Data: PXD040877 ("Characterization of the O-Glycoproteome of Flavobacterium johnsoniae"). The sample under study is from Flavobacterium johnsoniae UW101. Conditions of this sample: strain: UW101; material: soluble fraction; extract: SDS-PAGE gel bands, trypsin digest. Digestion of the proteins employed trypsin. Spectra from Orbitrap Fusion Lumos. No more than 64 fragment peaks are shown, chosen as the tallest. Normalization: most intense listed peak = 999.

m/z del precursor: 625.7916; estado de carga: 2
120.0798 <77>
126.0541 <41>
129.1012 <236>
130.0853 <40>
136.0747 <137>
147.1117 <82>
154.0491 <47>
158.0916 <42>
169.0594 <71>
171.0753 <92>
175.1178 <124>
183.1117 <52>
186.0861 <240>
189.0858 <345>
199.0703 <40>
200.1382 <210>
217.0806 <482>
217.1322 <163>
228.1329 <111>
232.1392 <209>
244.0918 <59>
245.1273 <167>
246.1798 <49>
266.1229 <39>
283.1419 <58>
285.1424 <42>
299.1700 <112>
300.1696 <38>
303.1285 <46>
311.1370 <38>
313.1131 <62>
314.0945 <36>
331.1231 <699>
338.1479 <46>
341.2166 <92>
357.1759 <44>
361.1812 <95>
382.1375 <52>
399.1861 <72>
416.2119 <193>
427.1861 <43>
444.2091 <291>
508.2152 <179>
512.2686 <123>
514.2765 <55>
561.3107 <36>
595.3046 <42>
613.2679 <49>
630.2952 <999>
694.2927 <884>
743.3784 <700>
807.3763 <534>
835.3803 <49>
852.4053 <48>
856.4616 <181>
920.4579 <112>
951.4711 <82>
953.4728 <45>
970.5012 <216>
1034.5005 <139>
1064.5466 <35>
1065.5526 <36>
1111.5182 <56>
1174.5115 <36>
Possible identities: {"SENLIWM[+15.9949]EGR": "near certain, 99%"}
Chemical formula: C53H83N15O18S
Calculated mass: 1249.5761 Da
Mass error: -6.0 ppm
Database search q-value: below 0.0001
Organism: Flavobacterium johnsoniae
Neutral mass: 1249.569 Da
Order not shown by the fragments: S1-E2
Labelled peaks: y1 (175.1178); y2 (232.1392); y3 (361.1812); y4 (508.2152); y5 (694.2927); y6 (807.3763); y7 (920.4579); y8 (1034.5005); b2 (217.0806); b3 (331.1231); b4 (444.2091); y1-NH3 (158.0916); y5-CH4SO (630.2952); y6-CH4SO (743.3784); y7-CH4SO (856.4616); y8-CH4SO (970.5012); b2-H2O (199.0703); b3-H2O (313.1131); b3-NH3 (314.0945); a2 (189.0858); a3 (303.1285); a4 (416.2119); internal NL-CO (200.1382); internal NL (228.1329); internal EN (244.0918); internal IW (300.1696); internal NLI (341.2166); internal ENL (357.1759)